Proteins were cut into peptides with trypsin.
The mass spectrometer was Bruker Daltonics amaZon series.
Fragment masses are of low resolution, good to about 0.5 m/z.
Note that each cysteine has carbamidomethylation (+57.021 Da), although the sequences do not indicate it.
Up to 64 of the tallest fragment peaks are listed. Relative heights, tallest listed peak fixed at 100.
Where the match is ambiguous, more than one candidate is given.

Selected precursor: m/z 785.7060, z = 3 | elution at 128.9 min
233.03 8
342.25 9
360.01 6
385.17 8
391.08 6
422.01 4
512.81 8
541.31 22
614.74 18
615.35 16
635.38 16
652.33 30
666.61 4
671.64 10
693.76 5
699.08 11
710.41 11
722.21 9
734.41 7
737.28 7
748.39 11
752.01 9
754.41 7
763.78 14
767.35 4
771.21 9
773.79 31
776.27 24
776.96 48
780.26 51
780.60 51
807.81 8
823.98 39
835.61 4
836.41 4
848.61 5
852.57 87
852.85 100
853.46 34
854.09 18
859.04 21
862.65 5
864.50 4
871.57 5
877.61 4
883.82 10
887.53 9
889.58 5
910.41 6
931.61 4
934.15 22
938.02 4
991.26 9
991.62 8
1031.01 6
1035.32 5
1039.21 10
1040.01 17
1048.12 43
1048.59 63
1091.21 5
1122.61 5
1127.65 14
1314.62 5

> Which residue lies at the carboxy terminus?
Arginine (R)

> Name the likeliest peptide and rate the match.
1. IFNNYGSSMIFGHPQGPTTMR | almost certain, 99%

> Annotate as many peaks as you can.
852.85 y16 2+ | 780.60 y14 2+ | 1048.12 y19 2+ | 823.98 y15 2+ | 652.33 b5 | 541.31 y10 2+ | 934.15 y17 2+ | 614.74 y11 2+ | 635.38 b5-NH3 | 1127.65 b10 | 748.39 y20 3+ | 699.08 y19 3+ | 671.64 y12 2+ | 1039.21 y19-H2O 2+ | 887.53 y8 | 991.26 y18 2+ | 512.81 y9 2+ | 233.03 a2 | 1091.21 b20 2+ | 1314.62 b12-NH3 | 666.61 b12 2+

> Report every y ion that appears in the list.
y8, y9, y10, y11, y12, y14, y15, y16, y17, y18, y19 and y20.

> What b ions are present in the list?
b5, b10, b12 and b20.

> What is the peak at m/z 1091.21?
m/z 1091.21 is identified as b20 2+, representing the first 20 residues (IFNNYGSSMIFGHPQGPTTM), charge 2+.

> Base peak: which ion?
m/z 852.85 corresponds to y16 2+, i.e. the last 16 residues (GSSMIFGHPQGPTTMR), charge 2+.